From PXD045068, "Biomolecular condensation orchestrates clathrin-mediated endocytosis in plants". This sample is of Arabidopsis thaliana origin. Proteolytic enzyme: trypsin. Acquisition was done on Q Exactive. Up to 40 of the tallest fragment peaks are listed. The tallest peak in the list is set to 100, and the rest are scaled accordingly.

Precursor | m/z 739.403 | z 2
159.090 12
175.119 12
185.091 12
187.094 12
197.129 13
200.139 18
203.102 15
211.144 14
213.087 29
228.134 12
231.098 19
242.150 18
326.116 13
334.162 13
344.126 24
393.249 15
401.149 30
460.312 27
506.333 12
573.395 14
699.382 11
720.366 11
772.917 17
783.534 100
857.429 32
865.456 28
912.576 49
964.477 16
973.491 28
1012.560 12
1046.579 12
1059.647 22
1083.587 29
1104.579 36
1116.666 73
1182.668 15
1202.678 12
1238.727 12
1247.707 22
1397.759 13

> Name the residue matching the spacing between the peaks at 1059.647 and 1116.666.
For a gap of 57.019, the match is glycine (G), with residue mass 57.021.

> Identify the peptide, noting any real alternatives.
ETMGFEPIISILK - 99%

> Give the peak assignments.
203.102 (a2), 211.144 (int PI), 213.087 (b2-H2O), 231.098 (b2), 344.126 (b3-H2O), 401.149 (b4-H2O), 460.312 (y4), 573.395 (y5), 783.534 (y7), 912.576 (y8), 1059.647 (y9), 1116.666 (y10), 1247.707 (y11)

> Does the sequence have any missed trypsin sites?
Zero.

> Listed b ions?
b2.

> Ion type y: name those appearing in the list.
y4, y5, y7, y8, y9, y10 and y11.

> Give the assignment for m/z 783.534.
m/z 783.534 is labelled y7, which refers to the last 7 residues (PIISILK), charge 1+.